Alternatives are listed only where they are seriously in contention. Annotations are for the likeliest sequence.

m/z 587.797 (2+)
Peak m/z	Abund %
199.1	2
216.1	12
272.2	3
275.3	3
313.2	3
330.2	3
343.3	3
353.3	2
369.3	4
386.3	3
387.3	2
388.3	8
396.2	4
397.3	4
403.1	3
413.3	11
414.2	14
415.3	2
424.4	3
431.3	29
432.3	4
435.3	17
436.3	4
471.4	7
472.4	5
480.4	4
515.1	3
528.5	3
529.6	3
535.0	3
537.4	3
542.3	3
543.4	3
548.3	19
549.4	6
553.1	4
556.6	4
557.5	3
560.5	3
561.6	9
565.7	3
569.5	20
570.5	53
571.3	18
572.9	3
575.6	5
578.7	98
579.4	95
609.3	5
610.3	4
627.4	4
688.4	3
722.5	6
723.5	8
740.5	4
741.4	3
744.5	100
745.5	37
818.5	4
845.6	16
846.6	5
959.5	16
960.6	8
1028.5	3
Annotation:
| m/z | ion |
|---|---|
| 275.3 | y2 |
| 435.3 | y3 |
| 548.3 | y4 |
| 744.5 | y6 |
| 845.6 | y7 |
| 959.5 | y8 |
| 216.1 | b2 |
| 330.2 | b3 |
| 431.3 | b4 |
| 627.4 | b6 |
| 740.5 | b7 |
| 1028.5 | b9 |
| 199.1 | b2-17 |
| 313.2 | b3-17 |
| 413.3 | b4-18 |
| 414.2 | b4-17 |
| 609.3 | b6-18 |
| 722.5 | b7-18 |
| 723.5 | b7-17 |
| 578.7 | parent-18^2 |
| 415.3 | b4-17 13C |
| 432.3 | b4 13C |
| 436.3 | y3 13C |
| 549.4 | y4 13C |
| 741.4 | b7 13C |
| 745.5 | y6 13C |
| 846.6 | y7 13C |
| 960.6 | y8 13C |
Sequences that fit:
1. TNNTPVLC[+57.0215]QK (confidence 0.99)
Calculated monoisotopic mass: 1173.5812 Da
Matched intensity: 59%

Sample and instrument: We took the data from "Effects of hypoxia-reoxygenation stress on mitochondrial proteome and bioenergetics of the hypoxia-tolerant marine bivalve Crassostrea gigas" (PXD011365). Sample species: Magallana gigas. Experimental condition: material: gill mitochondria; extract: phosphoprotein-enriched mitochondrial proteins. Protease for the digest: trypsin. Fragment masses are of low resolution, good to about 0.5 m/z.